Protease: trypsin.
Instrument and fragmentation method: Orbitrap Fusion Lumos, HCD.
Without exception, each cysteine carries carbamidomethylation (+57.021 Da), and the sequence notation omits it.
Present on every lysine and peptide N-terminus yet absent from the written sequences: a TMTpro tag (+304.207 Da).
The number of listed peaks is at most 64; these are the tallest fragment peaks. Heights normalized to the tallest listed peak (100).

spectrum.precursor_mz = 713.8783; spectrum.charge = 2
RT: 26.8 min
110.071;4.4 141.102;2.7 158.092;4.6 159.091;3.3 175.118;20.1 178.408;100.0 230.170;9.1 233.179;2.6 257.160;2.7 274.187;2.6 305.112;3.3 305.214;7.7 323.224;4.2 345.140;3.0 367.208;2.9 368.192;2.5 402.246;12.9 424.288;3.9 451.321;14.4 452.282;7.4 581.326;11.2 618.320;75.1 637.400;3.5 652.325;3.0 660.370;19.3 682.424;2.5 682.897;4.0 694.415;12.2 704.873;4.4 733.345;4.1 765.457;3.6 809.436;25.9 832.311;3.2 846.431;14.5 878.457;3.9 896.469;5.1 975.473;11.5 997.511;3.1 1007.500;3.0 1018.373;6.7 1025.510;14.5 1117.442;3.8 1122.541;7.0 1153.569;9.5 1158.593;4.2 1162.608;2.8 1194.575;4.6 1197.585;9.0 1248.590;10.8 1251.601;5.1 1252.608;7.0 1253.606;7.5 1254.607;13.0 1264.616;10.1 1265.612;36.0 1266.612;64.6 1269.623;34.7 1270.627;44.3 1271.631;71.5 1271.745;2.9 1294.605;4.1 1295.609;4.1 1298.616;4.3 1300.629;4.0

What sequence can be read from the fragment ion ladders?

Given a precursor m/z of 713.8783 and a charge of 2+, the neutral mass equals 1425.742 Da.

Beginning at water plus a proton (19.018), read the y ions from the C-terminus:
y1 175.118: +156.100 = R
y2 274.187: +99.069 = V
y3 402.246: +128.059 = Q
y5 618.320: +216.074 = a gap consistent with D + T, or E + S
y6 733.345: +115.025 = D
y7 846.431: +113.086 = L/I
y8 975.473: +129.042 = E
Delta mass, final y ion to intact peptide (MH+): 451.28 = F with the terminal +304.21

b ladder from the N-terminus, baseline proton = 1.007:
b1 452.282: +451.275 = F with the terminal +304.21
b2 581.326: +129.044 = E
b3 694.415: +113.089 = L/I
b4 809.436: +115.021 = D
b5 896.469: +87.033 = S
b6 1025.510: +129.041 = E
b7 1153.569: +128.059 = Q
From the last b ion up to MH+ less water: 255.17 = a gap consistent with R + V

Match: FELDSEQVR, calculated mass 1425.742 Da. These steps cannot tell L from I.

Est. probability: 0.99
Interpreted peaks: 158.092 y1-17, 175.118 y1, 257.160 y2-17, 274.187 y2, 305.214 tag ion, 345.140 int SEQ, 402.246 y3, 424.288 a1, 452.282 b1, 581.326 b2, 618.320 y5, 694.415 b3, 704.873 precursor-18^2, 733.345 y6, 809.436 b4, 846.431 y7, 878.457 b5-18, 896.469 b5, 975.473 y8, 997.511 a6, 1007.500 b6-18, 1025.510 b6, 1153.569 b7